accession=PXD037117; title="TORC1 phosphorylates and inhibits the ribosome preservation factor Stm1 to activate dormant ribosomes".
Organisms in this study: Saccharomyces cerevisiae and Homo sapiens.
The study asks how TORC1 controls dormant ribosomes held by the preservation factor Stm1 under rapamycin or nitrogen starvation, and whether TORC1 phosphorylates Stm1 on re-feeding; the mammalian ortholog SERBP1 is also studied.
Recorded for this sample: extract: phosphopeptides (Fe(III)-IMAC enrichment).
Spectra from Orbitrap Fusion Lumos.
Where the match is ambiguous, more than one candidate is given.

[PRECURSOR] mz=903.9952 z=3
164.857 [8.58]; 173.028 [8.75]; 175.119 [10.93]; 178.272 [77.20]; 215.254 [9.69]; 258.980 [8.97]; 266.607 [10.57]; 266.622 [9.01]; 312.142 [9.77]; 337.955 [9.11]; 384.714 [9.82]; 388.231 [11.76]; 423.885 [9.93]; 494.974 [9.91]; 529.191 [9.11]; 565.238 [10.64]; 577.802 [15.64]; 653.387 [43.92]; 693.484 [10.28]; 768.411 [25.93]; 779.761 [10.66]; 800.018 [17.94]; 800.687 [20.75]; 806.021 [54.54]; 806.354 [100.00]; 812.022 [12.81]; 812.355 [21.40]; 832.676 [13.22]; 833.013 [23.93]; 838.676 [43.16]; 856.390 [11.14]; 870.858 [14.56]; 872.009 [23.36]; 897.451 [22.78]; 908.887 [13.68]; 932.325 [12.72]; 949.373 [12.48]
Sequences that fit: no reliable match